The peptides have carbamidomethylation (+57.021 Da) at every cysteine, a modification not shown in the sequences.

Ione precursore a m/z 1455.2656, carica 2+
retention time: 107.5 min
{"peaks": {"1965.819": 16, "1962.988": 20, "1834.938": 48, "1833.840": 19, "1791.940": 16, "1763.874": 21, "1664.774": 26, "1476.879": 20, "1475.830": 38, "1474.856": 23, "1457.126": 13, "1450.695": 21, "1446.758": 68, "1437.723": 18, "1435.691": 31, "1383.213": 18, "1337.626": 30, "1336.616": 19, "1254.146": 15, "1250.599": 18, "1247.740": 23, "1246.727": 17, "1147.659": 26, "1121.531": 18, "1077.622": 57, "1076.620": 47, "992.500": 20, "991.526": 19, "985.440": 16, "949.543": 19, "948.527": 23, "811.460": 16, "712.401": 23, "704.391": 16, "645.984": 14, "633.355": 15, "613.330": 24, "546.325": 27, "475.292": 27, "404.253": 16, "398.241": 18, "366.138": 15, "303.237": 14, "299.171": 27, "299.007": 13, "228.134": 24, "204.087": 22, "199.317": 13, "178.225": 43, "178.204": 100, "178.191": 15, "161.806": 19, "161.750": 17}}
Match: NLAVSQVVHKAVLDVSEEGTEASAATGVK
Assignment confidence: 99%
Alternatives: none in contention
Modified residues: none | Theoretical neutral mass: 2908.5142 Da | Precursor error: +0.8 ppm | Bonds covered: 17 of 28 | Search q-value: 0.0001 | Neutral mass: 2908.517 Da | Order taken from the database: N1-L2, S5-Q6, L13-D14, S16-E21, T26-K29
Peak annotations: b2 (228.134); b3 (299.171); b4 (398.241); y4 (404.253); y5 (475.292); y6 (546.325); b6 (613.330); y7 (633.355); y8 (704.391); b7 (712.401); b8 (811.460); b9 (948.527); b10 (1076.620); b10 isotope (1077.622); b11 (1147.659); b12 (1246.727); b12 isotope (1247.740); y14 (1336.616); y14 isotope (1337.626); y15 (1435.691); precursor-NH3^2+ (1446.758); b14 (1474.856)

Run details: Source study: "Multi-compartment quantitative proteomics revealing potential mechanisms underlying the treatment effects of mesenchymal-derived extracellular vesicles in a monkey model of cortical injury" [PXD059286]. The origin of the sample is Macaca mulatta. Aged female rhesus monkeys received a cortical injury to the hand area of primary motor cortex and were given intravenous vehicle (PBS) or mesenchymal stromal cell-derived extracellular vesicles; brain tissue, CSF and plasma proteomes were profiled over time. These runs are depleted plasma collected 14 days after injury, before the second infusion, from six monkeys. Digestion of the proteins employed trypsin. The instrument in this experiment was Orbitrap Fusion Lumos; ions were fragmented by HCD.